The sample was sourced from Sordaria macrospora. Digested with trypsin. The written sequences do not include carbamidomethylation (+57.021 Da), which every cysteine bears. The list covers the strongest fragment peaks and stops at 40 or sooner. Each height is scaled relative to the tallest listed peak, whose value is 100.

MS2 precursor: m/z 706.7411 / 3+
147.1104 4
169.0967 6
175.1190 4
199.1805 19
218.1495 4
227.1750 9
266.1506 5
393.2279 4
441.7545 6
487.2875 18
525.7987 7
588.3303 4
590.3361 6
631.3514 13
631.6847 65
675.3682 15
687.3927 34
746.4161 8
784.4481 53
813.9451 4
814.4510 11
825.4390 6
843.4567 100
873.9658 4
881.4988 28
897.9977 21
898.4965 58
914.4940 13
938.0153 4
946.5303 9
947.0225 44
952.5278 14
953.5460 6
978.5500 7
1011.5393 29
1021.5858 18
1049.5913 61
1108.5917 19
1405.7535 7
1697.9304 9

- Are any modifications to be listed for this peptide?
  None.

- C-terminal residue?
  It is lysine (K).

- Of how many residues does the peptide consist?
  22 residues in total.

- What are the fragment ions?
  147.1104 y1, 199.1805 a2, 218.1495 y2, 227.1750 b2, 266.1506 internal-PPA, 487.2875 y5, 588.3303 y6, 590.3361 internal-PAPRPA, 631.3514 y20+++, 675.3682 y7, 746.4161 y8, 813.9451 y17++, 825.4390 y9-H2O, 843.4567 y9, 897.9977 y19++, 914.4940 y10, 938.0153 y20-NH3++, 946.5303 y20++, 1011.5393 y11, 1108.5917 y12, 1697.9304 y18

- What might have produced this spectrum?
  ILPPAPRPAPPPAPASTPTAAK
ID confidence: 0.99
Alternatives: nothing close